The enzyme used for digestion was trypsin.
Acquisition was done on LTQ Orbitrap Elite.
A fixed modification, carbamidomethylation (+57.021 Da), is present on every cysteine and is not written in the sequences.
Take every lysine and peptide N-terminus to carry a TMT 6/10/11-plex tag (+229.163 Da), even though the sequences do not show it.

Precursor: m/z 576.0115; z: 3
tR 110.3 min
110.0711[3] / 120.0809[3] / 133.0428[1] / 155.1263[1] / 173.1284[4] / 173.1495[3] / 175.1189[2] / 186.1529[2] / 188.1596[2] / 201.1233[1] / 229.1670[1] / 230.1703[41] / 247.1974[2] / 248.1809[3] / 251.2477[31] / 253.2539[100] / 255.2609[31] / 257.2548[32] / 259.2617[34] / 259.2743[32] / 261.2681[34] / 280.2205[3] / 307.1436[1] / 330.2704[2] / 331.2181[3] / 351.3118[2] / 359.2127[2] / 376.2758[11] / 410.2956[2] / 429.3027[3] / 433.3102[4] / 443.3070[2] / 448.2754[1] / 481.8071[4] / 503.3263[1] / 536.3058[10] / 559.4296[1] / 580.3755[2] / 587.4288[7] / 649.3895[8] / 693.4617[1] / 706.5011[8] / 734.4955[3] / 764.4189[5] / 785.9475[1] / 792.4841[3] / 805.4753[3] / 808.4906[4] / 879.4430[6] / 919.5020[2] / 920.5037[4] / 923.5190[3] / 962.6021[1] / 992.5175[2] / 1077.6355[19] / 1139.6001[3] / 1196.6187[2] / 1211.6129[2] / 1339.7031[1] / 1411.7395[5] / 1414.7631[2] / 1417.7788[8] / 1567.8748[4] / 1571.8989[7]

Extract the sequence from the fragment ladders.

Precursor (3+) at m/z 576.0115: neutral mass 1725.013 Da.

y ladder as read from the C-terminus, with water plus a proton (19.018) as the base:
y1 376.2758: +357.2580 = K(+229.16)
y2 536.3058: +160.0300 = C(+57.02)
y3 649.3895: +113.0837 = L/I
y4 764.4189: +115.0294 = D
y5 879.4430: +115.0241 = D
y7 1139.6001: +260.1571 = tentatively F + L/I, order unknown
From the final y ion to the whole peptide (MH+): 586.42 = K(+229.16) with the terminal +229.16

b-ion ladder, read starting at the N-terminus, from a single proton (1.007):
b1 587.4288: +586.4215 = K(+229.16) with the terminal +229.16
b2 734.4955: +147.0667 = F
b4 962.6021: +228.1066 = tentatively D + L/I, or E + V, or M + P, order unknown
b5 1077.6355: +115.0334 = D
MH+ less water exceeds the last b ion by 630.37, corresponding to residues left unassigned

The complement of y 879.4430 lies 113.09 from b 734.4955: L/I

For the matched peptide, KFIDDLCK, the calculated mass is 1725.010 Da. The mass differences alone cannot distinguish L from I.

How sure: 0.99
Annotated peaks:
- 376.2758: y1
- 536.3058: y2
- 649.3895: y3
- 764.4189: y4
- 879.4430: y5
- 1139.6001: y7
- 587.4288: b1
- 734.4955: b2
- 962.6021: b4
- 481.8071: b4(2+)
- 1077.6355: b5
- 559.4296: a1
- 706.5011: a2
- 120.0809: F immonium
- 133.0428: C(cam) immonium
- 230.1703: intact tag